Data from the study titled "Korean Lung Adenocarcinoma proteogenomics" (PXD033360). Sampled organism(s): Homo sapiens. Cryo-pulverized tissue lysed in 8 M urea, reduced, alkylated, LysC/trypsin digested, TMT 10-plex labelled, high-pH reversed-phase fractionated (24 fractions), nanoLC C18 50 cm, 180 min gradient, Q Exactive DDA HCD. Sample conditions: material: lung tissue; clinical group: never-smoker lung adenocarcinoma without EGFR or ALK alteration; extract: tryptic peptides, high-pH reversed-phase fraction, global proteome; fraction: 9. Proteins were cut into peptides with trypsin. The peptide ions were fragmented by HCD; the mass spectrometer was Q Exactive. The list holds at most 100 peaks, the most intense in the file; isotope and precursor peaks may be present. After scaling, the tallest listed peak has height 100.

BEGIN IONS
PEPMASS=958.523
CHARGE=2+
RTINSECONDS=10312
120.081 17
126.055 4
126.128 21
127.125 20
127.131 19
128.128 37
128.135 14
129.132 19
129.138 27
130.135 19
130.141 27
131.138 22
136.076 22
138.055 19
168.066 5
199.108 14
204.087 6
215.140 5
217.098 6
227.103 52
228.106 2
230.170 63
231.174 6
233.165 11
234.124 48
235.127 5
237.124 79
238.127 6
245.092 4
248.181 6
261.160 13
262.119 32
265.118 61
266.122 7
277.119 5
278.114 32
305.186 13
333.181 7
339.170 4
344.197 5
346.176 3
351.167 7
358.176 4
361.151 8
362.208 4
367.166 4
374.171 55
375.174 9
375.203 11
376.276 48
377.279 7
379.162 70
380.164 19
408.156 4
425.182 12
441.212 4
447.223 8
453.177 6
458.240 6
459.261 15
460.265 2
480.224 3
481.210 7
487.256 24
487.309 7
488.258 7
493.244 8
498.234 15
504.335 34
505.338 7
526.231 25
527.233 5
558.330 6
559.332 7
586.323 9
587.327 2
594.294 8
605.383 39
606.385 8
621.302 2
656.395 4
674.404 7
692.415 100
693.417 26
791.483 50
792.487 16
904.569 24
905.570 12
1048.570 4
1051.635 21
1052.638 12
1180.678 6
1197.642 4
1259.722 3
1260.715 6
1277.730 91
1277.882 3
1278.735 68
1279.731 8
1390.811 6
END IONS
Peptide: TYNFLPEFLVSTQK[TMT6plex]
Match probability: 99%
Mods: a TMT 6/10/11-plex tag on K14
Molecular formula: C88[13C]4H139N18[15N]O25
Calculated monoisotopic mass: 1915.0294 Da
Bond coverage: 12 of 13
Species: Homo sapiens
Peak labels: y4 (692.42); y9 (1277.73); a2 (237.12); b3 (379.16); y9 iso1 (1278.74); intact tag (230.17); b2 (265.12); internal PEF (374.17); internal PE (227.10); y5 (791.48); y1 (376.28); internal NF-CO (234.12); y3 (605.38); reporter (128.13); y2 (504.34); internal NF (262.12); internal YN (278.11); reporter (129.14); reporter (130.14); y4 iso1 (693.42); b4 (526.23); y6 (904.57); internal FLPE (487.26); reporter (131.14); Imm-Y (136.08); reporter (126.13); y7 (1051.64); reporter (127.13); b3 iso1 (380.16); reporter (130.14); reporter (127.13); reporter (129.13); Imm-F (120.08); y5 iso1 (792.49); a4 (498.23); reporter (128.14); internal PE-CO (199.11); internal FL (261.16); internal YNF (425.18); y6 iso1 (905.57); y7 iso1 (1052.64); internal FL-CO (233.17); internal NFL (375.20); internal PEF iso1 (375.17); internal PEFLV (586.32); b3-H2O (361.15); y9 iso2 (1279.73); y3 iso1 (606.39); a3 (351.17); y2-NH3 (487.31); y4-H2O (674.40); b2 iso1 (266.12); y1 iso1 (377.28); y2 iso1 (505.34); internal FLPE iso1 (488.26); y8 (1180.68); y9-NH3 (1260.72); intact tag iso1 (231.17); a2 iso1 (238.13); y10 (1390.81); internal NF-CO iso1 (235.13); internal EF (277.12); b4 iso1 (527.23); y9-H2O (1259.72); internal PE iso1 (228.11); internal PEFLV iso1 (587.33); b5-H2O (621.30)